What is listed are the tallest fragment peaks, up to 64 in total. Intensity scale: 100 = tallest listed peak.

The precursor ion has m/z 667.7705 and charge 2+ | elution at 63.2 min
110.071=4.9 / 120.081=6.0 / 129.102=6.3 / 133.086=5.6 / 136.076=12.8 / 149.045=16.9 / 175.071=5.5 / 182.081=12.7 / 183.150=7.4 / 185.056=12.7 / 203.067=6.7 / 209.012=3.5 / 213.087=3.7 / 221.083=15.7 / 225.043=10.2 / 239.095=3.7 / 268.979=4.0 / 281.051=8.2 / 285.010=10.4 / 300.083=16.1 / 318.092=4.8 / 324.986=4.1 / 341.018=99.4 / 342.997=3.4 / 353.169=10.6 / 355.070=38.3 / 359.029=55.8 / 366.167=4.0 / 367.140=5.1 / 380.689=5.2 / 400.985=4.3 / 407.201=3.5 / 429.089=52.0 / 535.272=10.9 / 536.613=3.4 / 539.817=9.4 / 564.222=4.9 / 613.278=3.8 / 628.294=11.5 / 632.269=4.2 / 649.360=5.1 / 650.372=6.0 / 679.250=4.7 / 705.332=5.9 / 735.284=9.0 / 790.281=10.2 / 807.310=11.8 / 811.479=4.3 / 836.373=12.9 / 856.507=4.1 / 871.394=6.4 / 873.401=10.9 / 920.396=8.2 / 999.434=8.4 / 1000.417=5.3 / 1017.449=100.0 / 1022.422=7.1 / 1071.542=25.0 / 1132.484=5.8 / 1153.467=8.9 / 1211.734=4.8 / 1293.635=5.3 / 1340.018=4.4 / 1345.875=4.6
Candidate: DSDPLQDHNMY
Match confidence: secure
PTMs: none
Share of listed intensity explained: 33%
Bond coverage: 8 of 10
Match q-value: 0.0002
What each peak is:
  110.071 imm(H)
  136.076 imm(Y)
  175.071 a2+
  182.081 y1+
  185.056 b2-H2O+
  203.067 b2+
  300.083 b3-H2O+
  318.092 b3+
  564.222 y4+
  679.250 y5+
  705.332 int. PLQDHN
  790.281 y6-NH3+
  807.310 y6+
  920.396 y7+
  999.434 y8-H2O+
  1000.417 y8-NH3+
  1017.449 y8+
  1022.422 b9+
  1132.484 y9+
  1153.467 b10+

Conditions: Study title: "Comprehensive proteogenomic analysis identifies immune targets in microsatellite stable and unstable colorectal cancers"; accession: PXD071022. The sample originates from Homo sapiens. Sample details: material: primary tumor tissue (colon); clinical group: colorectal signet ring cell carcinoma; extract: HLA class I peptides (W6/32 immunoprecipitation). The spectra come from peptides that were not subjected to protease digestion. Acquired on Orbitrap Ascend.